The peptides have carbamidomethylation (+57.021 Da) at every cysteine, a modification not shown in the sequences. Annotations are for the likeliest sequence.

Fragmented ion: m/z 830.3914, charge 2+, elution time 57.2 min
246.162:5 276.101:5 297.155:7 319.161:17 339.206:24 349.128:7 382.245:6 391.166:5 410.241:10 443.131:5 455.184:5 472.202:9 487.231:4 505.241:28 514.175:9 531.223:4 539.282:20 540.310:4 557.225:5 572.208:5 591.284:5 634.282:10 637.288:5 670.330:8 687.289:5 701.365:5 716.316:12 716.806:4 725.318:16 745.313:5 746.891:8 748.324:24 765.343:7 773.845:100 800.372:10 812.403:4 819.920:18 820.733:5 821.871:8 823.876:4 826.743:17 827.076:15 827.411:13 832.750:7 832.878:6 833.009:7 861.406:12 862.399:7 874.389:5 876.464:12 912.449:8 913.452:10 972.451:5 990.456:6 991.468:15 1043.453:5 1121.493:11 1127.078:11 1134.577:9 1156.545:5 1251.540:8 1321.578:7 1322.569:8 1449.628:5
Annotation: 297.155 is internal PQA | 319.161 is y3 | 339.206 is b3 | 382.245 is a4 | 410.241 is b4 | 487.231 is y4-H2O | 505.241 is y4 | 539.282 is b5 | 634.282 is y5 | 670.330 is b6 | 716.316 is y12-H2O++ | 716.806 is y12-NH3++ | 725.318 is y12++ | 748.324 is y6 | 773.845 is y13++ | 821.871 is precursor-NH3++ | 861.406 is y7 | 912.449 is b8 | 972.451 is y8-H2O | 990.456 is y8 | 1121.493 is y9 | 1321.578 is y11 | 1449.628 is y12
Leading candidate: LPQAEMEINEWDGK
Confidence: 99%
Mods: none
Formula: C72H110N18O25S
Monoisotopic mass: 1658.7610 Da
Precursor error: +4.4 ppm
Bonds covered: 11 of 13
Precursor neutral mass: 1658.768 Da

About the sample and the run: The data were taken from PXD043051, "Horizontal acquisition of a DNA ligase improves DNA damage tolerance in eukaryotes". Sample origin: Adineta vaga. Sample conditions: material: whole animal soluble protein extract. The proteins were cleaved with trypsin. These spectra were measured on timsTOF Pro.